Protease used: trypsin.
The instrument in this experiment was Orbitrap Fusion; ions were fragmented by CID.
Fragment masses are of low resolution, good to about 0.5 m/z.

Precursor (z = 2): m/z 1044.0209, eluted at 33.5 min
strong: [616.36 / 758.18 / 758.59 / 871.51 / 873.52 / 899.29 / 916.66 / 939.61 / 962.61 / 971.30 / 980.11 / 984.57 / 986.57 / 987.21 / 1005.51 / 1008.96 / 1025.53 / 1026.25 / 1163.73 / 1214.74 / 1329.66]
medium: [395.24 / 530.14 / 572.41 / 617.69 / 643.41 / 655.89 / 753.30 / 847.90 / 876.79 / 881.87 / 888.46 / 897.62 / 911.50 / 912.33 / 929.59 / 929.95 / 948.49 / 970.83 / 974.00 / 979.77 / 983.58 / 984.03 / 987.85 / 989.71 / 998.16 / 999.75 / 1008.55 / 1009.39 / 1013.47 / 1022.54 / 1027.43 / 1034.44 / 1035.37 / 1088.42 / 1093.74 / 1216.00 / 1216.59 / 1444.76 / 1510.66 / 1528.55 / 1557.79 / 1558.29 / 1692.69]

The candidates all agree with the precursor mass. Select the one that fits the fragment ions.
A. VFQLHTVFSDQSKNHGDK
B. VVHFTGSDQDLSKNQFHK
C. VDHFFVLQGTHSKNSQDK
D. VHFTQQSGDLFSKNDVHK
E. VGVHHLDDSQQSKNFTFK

Candidate E: VGVHHLDDSQQSKNFTFK. Count of matched b and y ions: 2 for A, 6 for B, 3 for C, 1 for D and 19 for E.

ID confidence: secure
Marked peaks: y_3 395.24 | b_5 530.14 | b_6 643.41 | b_7 758.18 | y_14(2+) 847.90 | y_7 871.51 | b_8 873.52 | b_16(2+) 897.62 | y_15(2+) 916.66 | b_17(2+) 971.30 | y_8 999.75 | prec-18(2+) 1035.37 | b_10 1088.42 | y_10 1214.74 | b_11 1216.59 | y_11 1329.66 | y_12 1444.76 | y_13 1557.79 | b_15 1692.69